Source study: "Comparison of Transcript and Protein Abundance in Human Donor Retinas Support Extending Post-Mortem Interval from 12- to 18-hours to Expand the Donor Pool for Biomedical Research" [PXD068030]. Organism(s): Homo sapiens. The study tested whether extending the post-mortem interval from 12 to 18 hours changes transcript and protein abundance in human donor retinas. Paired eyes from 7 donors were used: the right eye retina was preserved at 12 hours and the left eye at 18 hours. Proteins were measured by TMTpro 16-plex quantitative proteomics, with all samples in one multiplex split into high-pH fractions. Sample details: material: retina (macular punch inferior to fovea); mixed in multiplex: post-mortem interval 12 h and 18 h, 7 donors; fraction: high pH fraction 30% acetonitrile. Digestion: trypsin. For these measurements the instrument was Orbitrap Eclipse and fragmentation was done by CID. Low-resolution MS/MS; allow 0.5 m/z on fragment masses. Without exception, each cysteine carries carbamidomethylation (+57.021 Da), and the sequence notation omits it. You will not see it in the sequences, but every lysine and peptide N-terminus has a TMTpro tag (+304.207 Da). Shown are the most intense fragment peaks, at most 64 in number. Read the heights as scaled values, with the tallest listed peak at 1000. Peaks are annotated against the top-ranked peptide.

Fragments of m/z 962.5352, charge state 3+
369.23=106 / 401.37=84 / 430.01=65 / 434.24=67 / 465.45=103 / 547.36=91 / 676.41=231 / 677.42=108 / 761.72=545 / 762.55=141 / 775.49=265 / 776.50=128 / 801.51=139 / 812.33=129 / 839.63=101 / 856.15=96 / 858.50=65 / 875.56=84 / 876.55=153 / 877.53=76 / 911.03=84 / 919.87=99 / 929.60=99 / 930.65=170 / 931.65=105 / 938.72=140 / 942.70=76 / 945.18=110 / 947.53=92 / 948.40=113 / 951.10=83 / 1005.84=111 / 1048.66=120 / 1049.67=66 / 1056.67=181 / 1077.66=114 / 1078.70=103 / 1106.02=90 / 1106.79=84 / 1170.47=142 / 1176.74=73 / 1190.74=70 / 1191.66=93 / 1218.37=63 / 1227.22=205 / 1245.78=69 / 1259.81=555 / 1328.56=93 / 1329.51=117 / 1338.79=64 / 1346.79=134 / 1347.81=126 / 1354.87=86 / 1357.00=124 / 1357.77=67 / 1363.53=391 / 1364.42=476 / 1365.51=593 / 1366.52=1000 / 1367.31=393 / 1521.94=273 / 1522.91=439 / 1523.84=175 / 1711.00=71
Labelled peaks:
ion	m/z
y3	369.23
y4^2	401.37
b1	434.24
b2	547.36
b3	676.41
b3 13C	677.42
y10^2	761.72
b4	775.49
b4 13C	776.50
y4	801.51
y11^2 or y19-H2O^3	812.33
b13-H2O^2	839.63
b5-H2O	858.50
b5	876.55
b5 13C	877.53
y13^2	919.87
b6-H2O	929.60
y5	930.65
y5 13C	931.65
b6	947.53
y15^2	1005.84
b7	1048.66
b7 13C	1049.67
y6	1077.66
y17^2	1106.02
y18^2	1170.47
b8	1176.74
y7	1190.74
b9-H2O	1245.78
b10-H2O	1346.79
b10-H2O 13C	1347.81
y10	1521.94
Call: EIEVTATQSTPSFLFEKPPR
Estimated confidence: almost certain
Formula: C119[13C]14H211N27[15N]4O39; Monoisotopic mass: 2884.5832 Da; Share of listed intensity explained: 40%; Backbone bonds with an ion: 14 of 19; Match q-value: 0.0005; From protein: Isoform 3 of Microtubule-associated protein 4 (MAP4, P27816-3); Residues: 469-488; Order taken from the database: S9-T10, P11-F13, P18-R20